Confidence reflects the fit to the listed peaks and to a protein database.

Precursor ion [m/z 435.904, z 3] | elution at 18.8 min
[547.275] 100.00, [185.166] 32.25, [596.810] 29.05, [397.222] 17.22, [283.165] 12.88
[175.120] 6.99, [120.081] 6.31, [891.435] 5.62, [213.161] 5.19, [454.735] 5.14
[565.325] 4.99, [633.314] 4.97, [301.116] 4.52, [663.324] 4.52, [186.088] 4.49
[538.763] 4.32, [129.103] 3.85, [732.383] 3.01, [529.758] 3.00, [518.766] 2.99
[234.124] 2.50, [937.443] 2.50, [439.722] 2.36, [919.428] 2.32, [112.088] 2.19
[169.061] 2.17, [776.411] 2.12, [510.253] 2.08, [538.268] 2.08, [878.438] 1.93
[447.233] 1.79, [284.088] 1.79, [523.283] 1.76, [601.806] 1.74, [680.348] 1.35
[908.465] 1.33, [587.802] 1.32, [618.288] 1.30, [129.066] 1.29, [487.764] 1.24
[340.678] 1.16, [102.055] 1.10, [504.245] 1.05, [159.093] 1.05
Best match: LVGQDLDSFRR
Estimated confidence: very high
PTMs: none
Cleavages seen: 8 of 10
Protein match: methylaspartate ammonia-lyase (DEACI_0128, A0A8S0WDS4)
Precursor neutral mass: 1304.690 Da
Order not shown by the fragments: S8-R10
Marked peaks: {"175.120": "y(1)", "565.325": "y(4)", "283.165": "y(4)^2", "680.348": "y(5)", "340.678": "y(5)^2", "397.222": "y(6)^2", "908.465": "y(7)", "454.735": "y(7)^2", "518.766": "y(8)^2", "547.275": "y(9)^2", "596.810": "y(10)^2", "213.161": "b(2)", "663.324": "y(5)-NH3", "776.411": "y(6)-NH3", "891.435": "y(7)-NH3", "510.253": "y(8)-NH3^2", "538.268": "y(9)-H2O^2", "538.763": "y(9)-NH3^2", "587.802": "y(10)-H2O^2", "185.166": "a(2)", "186.088": "GQ internal", "301.116": "GQD internal", "112.088": "immonium R-NH3", "120.081": "immonium F"}

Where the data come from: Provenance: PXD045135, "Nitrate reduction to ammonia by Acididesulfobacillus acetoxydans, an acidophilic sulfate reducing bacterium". The material is from Acididesulfobacillus acetoxydans. Recorded for this sample: strain: DSM 29876; material: cells; medium: anoxic basal medium with glycerol and yeast extract; time: mid-exponential phase; treatment: sulfate as electron acceptor (20 mM sulfate). Protease used: trypsin. Fragmentation was carried out by HCD, with Orbitrap Exploris 480 as the instrument.